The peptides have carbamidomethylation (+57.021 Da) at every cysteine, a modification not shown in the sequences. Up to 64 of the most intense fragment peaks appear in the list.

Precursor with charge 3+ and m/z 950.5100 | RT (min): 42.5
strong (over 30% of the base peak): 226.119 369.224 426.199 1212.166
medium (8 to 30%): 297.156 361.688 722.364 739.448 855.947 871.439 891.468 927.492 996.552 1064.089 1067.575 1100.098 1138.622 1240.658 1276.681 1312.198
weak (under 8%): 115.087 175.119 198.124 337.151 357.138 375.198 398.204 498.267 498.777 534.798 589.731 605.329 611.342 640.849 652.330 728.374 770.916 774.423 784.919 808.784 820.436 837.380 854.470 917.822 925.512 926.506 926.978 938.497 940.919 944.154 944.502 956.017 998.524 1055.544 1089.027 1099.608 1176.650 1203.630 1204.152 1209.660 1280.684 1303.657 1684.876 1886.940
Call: PQAEPQAPGRPTAPGLAAAAAADKLEPPR picked at isotope +1
ID confidence: 90%
Alternative assignments: nothing close
Mods: none | Share of listed intensity explained: 78% | Bond coverage: 20 of 28 | Protein: Protein FAM8A1 (FAM8A1, Q9UBU6) | Location: 43-71 | Organism: Homo sapiens | Observed mass: 2848.508 Da (M+1 peak) | Order not fixed by the main ion series: P5-Q6, P8-A13, P14-G15
Assigned peaks: 175.12 y1; 198.12 a2; 226.12 b2; 297.16 b3; 369.22 y3; 398.20 a4; 426.20 b4; 498.27 y4; 498.78 y9++; 605.33 y12++; 611.34 y5; 640.85 y13++; 728.37 b15++; 739.45 y6; 774.42 y16++; 784.92 b16++; 820.44 b17++; 854.47 y7; 855.95 b18++; 891.47 b19++; 917.82 y28+++; 925.51 y8; 926.98 b20++; 944.15 prec-H2O+++; 944.50 prec-NH3+++; 996.55 y9; 1055.54 b23++; 1064.09 y22++; 1067.58 y10; 1099.61 y23++; 1138.62 y11; 1203.63 y25-NH3++; 1209.66 y12; 1212.17 y25++; 1240.66 b26++; 1276.68 y26++; 1280.68 y13; 1312.20 y27++

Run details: Sample source (organism): Homo sapiens. The spectra were recorded with HCD fragmentation.